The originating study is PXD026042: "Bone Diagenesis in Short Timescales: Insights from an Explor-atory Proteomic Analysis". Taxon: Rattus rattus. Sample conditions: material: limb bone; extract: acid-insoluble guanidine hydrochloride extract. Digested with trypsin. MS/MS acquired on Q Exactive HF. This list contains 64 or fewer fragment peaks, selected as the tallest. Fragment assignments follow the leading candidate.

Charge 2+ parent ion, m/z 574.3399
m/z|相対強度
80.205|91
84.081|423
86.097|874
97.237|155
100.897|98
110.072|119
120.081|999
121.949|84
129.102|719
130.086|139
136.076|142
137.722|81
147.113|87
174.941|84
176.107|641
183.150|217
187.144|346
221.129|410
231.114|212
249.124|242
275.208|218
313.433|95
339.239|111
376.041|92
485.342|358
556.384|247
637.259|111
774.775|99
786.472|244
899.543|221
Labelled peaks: 147.113 is y1; 275.208 is y2; 485.342 is y4; 556.384 is y5; 786.472 is y7; 249.124 is b2; 129.102 is y1-H2O; 130.086 is y1-NH3; 231.114 is b2-H2O; 221.129 is a2; 339.239 is int PIK; 84.081 is immonium K-NH3; 86.097 is immonium L/I; 120.081 is immonium F
Proposed sequence: FTITEAPIKK
Estimated probability: 0.99
Also possible: -
Formula: C54H90N12O15
Monoisotopic mass: 1146.6649 Da
Precursor error: +0.3 ppm
Matched intensity: 66%
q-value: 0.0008
From protein: Complement component C9 (C9, Q62930)
Precursor neutral mass: 1146.665 Da
Order taken from the database: F1-T2, T4-E5, P7-I8